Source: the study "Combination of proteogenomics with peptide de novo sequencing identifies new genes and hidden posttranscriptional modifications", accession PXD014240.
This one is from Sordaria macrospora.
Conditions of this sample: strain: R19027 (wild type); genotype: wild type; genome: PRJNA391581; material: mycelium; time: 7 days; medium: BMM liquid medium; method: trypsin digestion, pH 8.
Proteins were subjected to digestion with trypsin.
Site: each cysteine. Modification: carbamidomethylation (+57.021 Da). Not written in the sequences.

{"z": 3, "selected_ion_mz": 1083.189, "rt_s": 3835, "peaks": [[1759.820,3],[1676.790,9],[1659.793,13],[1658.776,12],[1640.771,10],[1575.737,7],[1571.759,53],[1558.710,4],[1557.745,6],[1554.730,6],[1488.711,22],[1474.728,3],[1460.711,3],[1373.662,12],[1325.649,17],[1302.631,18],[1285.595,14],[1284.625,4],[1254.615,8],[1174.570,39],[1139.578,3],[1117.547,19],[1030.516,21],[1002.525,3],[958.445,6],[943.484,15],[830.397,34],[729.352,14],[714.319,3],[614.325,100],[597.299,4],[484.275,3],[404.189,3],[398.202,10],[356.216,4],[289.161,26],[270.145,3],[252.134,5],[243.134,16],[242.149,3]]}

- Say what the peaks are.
  y5 614.325, y15 1571.759, y11 1174.570, y7 830.397, y2 289.161, b12 1488.711, y9 1030.516, y10 1117.547, y12 1302.631, b11 1325.649, b2 243.134, y8 943.484, y6 729.352, y12-NH3 1285.595, b14-H2O 13C 1659.793, y13 1373.662, b14-H2O 1658.776, PTAQ internal 398.202, b14 1676.790, b10 1254.615, b13 1575.737, b13-H2O 1557.745, y15-NH3 1554.730, PTA-H2O internal 252.134, y12-H2O 1284.625, b3 356.216, b13-NH3 1558.710, y5-NH3 597.299, b9 1139.578, LQ internal 242.149, y3 404.189, b8 1002.525, PTA internal 270.145, a12 1460.711, b4 484.275

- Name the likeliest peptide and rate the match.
  IELQQYNLHDAYSTPTAQGSSITDPLDNR (99%)

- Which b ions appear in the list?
  b2, b3, b4, b8, b9, b10, b11, b12, b13 and b14.

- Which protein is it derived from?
  Heme peroxidase (SMACR_08010, A0A8S8ZUB8), residues 73 to 101.

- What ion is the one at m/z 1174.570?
  Identity of m/z 1174.570: y11 - the last 11 residues (GSSITDPLDNR), charge 1+.

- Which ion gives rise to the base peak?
  The ion at m/z 614.325 is y5, corresponding to the last 5 residues (PLDNR), charge 1+.